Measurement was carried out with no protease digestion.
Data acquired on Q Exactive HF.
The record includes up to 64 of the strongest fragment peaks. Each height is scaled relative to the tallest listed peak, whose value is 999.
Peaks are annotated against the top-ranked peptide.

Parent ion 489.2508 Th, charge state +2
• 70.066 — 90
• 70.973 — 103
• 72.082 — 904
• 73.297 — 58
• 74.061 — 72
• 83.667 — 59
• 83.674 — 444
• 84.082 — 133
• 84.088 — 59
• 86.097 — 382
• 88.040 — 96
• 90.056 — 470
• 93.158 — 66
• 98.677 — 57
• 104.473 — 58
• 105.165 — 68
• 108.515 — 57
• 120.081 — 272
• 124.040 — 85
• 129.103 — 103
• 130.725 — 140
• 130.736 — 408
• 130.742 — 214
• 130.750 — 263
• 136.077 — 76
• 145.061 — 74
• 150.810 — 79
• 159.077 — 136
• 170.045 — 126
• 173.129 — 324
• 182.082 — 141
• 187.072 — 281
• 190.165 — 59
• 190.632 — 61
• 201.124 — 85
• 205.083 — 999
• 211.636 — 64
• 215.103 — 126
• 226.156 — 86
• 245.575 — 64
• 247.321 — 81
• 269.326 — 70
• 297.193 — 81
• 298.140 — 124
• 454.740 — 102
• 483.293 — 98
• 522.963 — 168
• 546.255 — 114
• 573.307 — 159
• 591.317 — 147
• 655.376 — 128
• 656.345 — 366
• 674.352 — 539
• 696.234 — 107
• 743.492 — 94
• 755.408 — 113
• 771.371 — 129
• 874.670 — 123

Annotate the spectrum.
90.056 [y1+ +A]; 205.083 [y2+ +D]; 226.156 [b2+ +KP]; 297.193 [b3+ +A]; 573.307 [b5+ +EF]; 674.352 [b6+ +T]; 187.072 [y2-H2O+]; 656.345 [b6-H2O+]; 755.408 [b7-H2O+]; 173.129 [internal TV-CO]; 201.124 [internal TV]; 215.103 [internal VD]; 298.140 [internal PAE]; 546.255 [internal PAEFT]; 70.066 [imm(P)]; 72.082 [imm(V)]; 74.061 [imm(T)]; 84.082 [imm(K-NH3)]; 88.040 [imm(D)]; 120.081 [imm(F)]

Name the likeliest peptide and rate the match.
KPAEFTVDA
P(correct): 0.99

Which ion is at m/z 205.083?
Peak at m/z 205.083, assigned y2+: the last 2 residues (DA), charge 1+.